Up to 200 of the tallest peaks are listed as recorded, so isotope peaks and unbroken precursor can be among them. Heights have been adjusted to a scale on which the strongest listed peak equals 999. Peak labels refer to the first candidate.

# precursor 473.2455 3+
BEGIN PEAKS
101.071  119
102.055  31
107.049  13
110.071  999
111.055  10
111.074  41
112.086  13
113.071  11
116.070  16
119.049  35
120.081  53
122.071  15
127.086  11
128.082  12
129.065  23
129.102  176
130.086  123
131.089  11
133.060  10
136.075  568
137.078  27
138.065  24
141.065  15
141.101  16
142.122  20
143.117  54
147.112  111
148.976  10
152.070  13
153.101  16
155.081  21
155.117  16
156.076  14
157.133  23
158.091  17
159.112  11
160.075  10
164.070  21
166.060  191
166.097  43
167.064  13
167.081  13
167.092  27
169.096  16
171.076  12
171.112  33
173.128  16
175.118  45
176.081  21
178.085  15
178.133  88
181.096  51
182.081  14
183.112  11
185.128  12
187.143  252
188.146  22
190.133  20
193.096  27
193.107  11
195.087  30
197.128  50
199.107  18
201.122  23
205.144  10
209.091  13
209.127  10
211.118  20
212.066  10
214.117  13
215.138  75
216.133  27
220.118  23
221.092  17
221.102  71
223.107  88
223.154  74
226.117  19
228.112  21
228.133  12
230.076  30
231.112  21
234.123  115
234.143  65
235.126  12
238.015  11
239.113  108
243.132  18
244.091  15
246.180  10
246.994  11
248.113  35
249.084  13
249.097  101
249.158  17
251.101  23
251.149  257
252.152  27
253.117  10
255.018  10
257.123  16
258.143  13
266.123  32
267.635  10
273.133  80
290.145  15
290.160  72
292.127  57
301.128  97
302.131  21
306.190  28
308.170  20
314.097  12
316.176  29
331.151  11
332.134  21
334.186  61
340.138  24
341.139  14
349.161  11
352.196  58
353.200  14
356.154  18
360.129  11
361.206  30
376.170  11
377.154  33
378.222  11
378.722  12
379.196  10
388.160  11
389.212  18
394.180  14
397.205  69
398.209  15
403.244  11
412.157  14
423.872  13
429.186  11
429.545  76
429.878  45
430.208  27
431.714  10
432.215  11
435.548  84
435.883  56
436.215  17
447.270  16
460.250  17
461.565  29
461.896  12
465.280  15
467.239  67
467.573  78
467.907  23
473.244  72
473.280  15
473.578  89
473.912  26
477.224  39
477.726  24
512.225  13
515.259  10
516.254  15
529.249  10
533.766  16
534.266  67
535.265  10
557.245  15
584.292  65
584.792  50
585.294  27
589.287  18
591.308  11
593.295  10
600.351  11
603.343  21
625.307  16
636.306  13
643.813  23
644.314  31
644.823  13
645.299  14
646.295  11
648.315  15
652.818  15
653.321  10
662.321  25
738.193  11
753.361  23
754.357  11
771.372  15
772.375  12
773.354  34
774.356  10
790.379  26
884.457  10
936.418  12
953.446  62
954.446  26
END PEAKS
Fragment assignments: y(1)+ +K at 147.112, y(2)+ +S at 234.143, y(3)+ +Y at 397.205, y(3)++ at 199.107, y(4)+ +H at 534.266, y(4)++ at 267.635, y(5)+ +Q at 662.321, y(6)+ +Q at 790.379, y(7)+ +Y at 953.446, y(7)++ at 477.224, y(8)++ +L at 533.766, y(9)++ +T at 584.292, y(10)++ +H at 652.818, y(10)+++ at 435.548, b(2)+ +IH at 251.149, b(3)+ +T at 352.196, b(4)+ +L at 465.280, b(7)+ +YQQ at 884.457, b(10)++ +HYS at 636.306, y(1)-H2O+ at 129.102, y(1)-NH3+ at 130.086, y(2)-H2O+ at 216.133, y(3)-H2O+ at 379.196, y(4)-H2O+ at 516.254, y(5)-H2O+ at 644.314, y(5)-NH3+ at 645.299, y(6)-NH3+ at 773.354, y(7)-NH3+ at 936.418, y(10)-H2O++ at 643.813, b(3)-H2O+ at 334.186, b(4)-H2O+ at 447.270, a(2)+ at 223.154, precursor-H2O+++ at 467.239, precursor+++ at 473.244, internal-TL-CO at 187.143, internal-TL-H2O at 197.128, internal-HT-CO at 211.118, internal-TL at 215.138, internal-HT-H2O at 221.102, internal-YS-CO at 223.107, internal-HT at 239.113, internal-YS at 251.101, internal-QQ at 257.123, internal-QH at 266.123, internal-HY-CO at 273.133, internal-YQ at 292.127, internal-HY at 301.128, internal-HYS at 388.160, internal-QQH at 394.180, internal-QHY at 429.186, internal-HTLY at 515.259, internal-YQQH at 557.245, immonium Q at 101.071, immonium H at 110.071, immonium Y at 136.075, immonium H iso1 at 111.074, y(1)-NH3+ iso1 at 131.089, immonium Y iso1 at 137.078, internal-TL-CO iso1 at 188.146, b(2)+ iso1 at 252.152, internal-HY iso1 at 302.131, b(3)+ iso1 at 353.200, y(3)+ iso1 at 398.209, y(10)+++ iso1 at 435.883, y(10)+++ iso2 at 436.215, precursor-H2O+++ iso1 at 467.573, precursor-H2O+++ iso2 at 467.907, precursor+++ iso1 at 473.578, precursor+++ iso2 at 473.912, y(7)++ iso1 at 477.726, y(4)+ iso1 at 535.265, y(9)++ iso1 at 584.792, y(9)++ iso2 at 585.294, y(10)++ iso1 at 653.321, y(6)-NH3+ iso1 at 774.356, y(7)+ iso1 at 954.446
Leading candidate: IHTLYQQHYSK
Estimated probability: 99%
Molecular formula: C65H96N18O18; Calculated mass: 1416.7150 Da; Matched intensity: 65%; Cleavages seen: 10 of 10; Observed mass: 1416.715 Da

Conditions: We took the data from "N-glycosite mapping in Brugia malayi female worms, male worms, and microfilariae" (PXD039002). Species: Brugia malayi. Digestion enzyme: trypsin. Peptides were fragmented with HCD and the spectra were recorded on Q Exactive.